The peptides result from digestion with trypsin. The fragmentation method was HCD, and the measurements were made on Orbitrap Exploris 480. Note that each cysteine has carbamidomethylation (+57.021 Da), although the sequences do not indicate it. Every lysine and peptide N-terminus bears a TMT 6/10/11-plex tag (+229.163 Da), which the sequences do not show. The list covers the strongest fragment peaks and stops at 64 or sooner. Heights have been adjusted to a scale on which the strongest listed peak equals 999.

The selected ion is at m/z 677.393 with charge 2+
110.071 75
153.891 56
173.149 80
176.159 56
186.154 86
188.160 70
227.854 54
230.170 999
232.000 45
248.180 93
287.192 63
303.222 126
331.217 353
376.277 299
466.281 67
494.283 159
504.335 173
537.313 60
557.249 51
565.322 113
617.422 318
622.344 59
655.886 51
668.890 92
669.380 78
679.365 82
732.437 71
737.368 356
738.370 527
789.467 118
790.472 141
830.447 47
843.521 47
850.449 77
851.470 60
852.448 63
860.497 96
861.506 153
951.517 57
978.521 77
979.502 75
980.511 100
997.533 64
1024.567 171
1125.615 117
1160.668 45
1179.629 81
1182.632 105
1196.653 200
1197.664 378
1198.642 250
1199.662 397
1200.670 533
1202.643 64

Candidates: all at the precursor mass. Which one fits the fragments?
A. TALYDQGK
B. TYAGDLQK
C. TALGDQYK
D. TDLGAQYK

B - TYAGDLQK.

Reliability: 99%
Fragment ions: 376.277 = y1 | 504.335 = y2 | 617.422 = y3 | 732.437 = y4 | 789.467 = y5 | 860.497 = y6 | 331.217 = b1 | 494.283 = b2 | 565.322 = b3 | 622.344 = b4 | 737.368 = b5 | 850.449 = b6 | 978.521 = b7 | 303.222 = a1 | 466.281 = a2 | 537.313 = a3 | 668.890 = precursor-NH3++ | 230.170 = whole tag